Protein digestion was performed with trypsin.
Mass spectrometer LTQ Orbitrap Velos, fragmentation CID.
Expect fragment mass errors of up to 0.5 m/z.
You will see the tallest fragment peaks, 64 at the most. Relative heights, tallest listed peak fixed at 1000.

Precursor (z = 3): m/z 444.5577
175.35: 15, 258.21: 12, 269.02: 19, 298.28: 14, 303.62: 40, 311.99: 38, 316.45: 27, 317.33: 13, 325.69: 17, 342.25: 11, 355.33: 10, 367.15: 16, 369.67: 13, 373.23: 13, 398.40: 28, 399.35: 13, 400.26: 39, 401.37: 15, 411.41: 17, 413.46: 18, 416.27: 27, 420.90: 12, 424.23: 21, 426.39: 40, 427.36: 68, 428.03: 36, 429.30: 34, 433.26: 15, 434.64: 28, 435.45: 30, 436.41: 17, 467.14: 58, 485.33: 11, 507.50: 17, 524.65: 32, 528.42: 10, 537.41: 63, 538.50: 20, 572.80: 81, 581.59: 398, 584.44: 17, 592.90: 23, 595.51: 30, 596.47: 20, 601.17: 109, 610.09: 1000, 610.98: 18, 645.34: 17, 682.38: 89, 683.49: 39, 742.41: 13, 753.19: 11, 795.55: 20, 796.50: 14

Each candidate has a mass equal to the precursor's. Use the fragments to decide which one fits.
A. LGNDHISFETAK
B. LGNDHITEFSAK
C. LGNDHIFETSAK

LGNDHISFETAK, choice A. In terms of matched b and y ions, the counts are 16 for A, 12 for B and 13 for C.

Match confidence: high, 99%
Matched peaks: 398.40 -> y7 2+; 400.26 -> b4; 401.37 -> b4 isotope; 467.14 -> y8 2+; 524.65 -> y9 2+; 537.41 -> b5; 538.50 -> b5 isotope; 581.59 -> y10 2+; 595.51 -> y5; 601.17 -> y11-H2O 2+; 610.09 -> y11 2+; 682.38 -> y6; 683.49 -> y6 isotope; 795.55 -> y7